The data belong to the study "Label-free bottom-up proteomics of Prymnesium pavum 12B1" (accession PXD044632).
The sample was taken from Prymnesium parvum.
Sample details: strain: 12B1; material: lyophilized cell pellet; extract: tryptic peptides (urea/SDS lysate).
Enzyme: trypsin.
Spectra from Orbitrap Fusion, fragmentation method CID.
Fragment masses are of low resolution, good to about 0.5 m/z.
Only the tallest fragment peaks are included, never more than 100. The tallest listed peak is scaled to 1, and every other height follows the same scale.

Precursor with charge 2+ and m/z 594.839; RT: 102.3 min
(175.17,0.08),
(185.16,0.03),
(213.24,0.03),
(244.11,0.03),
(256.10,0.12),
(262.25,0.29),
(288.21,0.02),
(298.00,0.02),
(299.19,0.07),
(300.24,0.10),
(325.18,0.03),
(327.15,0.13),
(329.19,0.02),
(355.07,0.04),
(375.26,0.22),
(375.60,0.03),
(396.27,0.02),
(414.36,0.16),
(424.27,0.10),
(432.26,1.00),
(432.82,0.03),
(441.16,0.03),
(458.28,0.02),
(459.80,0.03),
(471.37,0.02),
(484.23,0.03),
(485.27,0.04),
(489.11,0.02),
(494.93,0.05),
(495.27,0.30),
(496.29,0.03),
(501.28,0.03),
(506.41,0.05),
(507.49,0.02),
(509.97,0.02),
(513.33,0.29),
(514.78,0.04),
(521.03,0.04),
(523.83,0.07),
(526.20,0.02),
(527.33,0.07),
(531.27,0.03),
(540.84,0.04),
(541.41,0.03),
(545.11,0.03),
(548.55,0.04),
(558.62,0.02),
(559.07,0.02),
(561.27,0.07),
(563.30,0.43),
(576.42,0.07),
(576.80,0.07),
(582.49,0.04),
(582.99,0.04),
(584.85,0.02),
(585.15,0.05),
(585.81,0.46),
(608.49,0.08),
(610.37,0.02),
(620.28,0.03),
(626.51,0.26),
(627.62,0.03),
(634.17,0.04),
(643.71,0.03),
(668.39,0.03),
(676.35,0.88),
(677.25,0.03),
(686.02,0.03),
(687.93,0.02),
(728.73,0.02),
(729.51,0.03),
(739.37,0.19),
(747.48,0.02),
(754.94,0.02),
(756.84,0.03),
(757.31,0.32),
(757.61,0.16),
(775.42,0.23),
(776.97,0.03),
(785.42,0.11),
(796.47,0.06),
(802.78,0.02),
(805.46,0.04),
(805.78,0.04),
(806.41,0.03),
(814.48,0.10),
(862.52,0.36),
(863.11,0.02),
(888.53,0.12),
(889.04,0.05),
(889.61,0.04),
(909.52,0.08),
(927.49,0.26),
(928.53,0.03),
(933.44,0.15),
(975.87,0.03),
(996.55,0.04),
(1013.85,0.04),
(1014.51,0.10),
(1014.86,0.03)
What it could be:
  AALASVIMGLSR, probability 99%
Molecular formula: C51H93N15O15S
Backbone bonds with an ion: 9 of 11
Species: Prymnesium parvum
Order not fixed by the main ion series: A1-L3
Marked peaks: y1 (175.17); y2-H2O (244.11); b3 (256.10); y2 (262.25); a4 (299.19); b4 (327.15); y3 (375.26); b5-H2O (396.27); b5 (414.36); y4 (432.26); b6-H2O (495.27); b6-H2O isotope (496.29); b6 (513.33); y5 (563.30); parent-H2O++ (585.81); b7-H2O (608.49); b7 (626.51); b7 isotope (627.62); y6 (676.35); y6 isotope (677.25); b8-H2O (739.37); b8 (757.31); y7 (775.42); b9-H2O (796.47); b9 (814.48); y8 (862.52); b10-H2O (909.52); b10 (927.49); b10 isotope (928.53); y9 (933.44); b11-H2O (996.55); b11 (1014.51)